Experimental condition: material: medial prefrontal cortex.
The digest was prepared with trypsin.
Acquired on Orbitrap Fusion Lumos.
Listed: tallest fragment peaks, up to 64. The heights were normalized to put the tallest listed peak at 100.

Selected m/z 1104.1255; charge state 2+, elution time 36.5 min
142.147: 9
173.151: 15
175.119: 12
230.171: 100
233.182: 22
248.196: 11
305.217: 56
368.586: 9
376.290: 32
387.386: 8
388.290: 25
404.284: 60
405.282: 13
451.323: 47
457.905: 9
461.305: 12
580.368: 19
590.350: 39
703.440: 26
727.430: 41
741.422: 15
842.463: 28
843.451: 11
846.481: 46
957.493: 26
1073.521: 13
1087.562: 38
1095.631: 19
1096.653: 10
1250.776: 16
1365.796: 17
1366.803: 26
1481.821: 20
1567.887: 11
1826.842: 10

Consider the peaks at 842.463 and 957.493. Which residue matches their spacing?
Subtraction gives 115.030, which matches the residue mass of aspartate (D) (115.027).

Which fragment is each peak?
305.217 intact tag, 376.290 a1, 404.284 b1, 451.323 y1, 461.305 b2, 580.368 y2, 590.350 b3, 703.440 b4, 727.430 y3, 842.463 y4, 957.493 y5, 1095.631 parent-NH3(2+), 1250.776 b6, 1365.796 b7, 1366.803 b7 iso1

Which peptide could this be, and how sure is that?
1. [+304.2071]-VGELK[+304.2071]DDDFEK[+304.2071] [confident]

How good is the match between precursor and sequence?
A theoretical m/z of 1104.1224 puts the error at +2.8 ppm.

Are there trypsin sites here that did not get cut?
Missed after K5; count 1.

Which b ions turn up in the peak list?
b1, b2, b3, b4, b6 and b7.

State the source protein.
Dual specificity mitogen-activated protein kinase kinase 1 (Map2k1, P31938), residues 60 to 70.